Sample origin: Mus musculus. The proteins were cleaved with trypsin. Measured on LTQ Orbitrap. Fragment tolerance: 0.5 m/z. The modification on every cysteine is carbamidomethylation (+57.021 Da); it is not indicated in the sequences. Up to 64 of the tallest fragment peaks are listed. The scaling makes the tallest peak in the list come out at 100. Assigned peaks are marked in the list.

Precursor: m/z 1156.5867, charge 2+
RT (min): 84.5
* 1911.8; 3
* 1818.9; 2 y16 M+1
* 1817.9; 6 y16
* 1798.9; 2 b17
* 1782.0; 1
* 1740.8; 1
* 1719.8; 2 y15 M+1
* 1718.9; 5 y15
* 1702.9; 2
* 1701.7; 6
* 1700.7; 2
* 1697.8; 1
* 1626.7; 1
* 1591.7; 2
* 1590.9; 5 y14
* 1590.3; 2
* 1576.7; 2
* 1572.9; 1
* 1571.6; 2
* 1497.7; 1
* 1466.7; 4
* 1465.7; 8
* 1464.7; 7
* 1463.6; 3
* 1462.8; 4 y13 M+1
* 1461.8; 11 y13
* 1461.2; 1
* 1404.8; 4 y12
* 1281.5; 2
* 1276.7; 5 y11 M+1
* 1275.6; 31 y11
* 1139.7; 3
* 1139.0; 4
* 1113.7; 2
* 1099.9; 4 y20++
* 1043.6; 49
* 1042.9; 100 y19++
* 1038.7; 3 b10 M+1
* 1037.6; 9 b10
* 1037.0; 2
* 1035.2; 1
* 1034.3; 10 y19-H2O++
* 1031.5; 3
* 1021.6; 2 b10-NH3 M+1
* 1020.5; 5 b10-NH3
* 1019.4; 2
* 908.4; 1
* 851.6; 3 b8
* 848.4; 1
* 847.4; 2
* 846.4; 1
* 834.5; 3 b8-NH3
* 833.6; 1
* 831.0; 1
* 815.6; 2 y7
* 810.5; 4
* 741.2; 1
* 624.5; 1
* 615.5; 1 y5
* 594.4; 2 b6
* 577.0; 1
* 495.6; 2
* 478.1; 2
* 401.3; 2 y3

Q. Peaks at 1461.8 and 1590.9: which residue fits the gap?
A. Peak-to-peak difference 129.1; matches glutamate (E), residue mass 129.0.

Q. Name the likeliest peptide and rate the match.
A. NLPGLVQEGEPFSEEATLFTK(+6), probability 0.99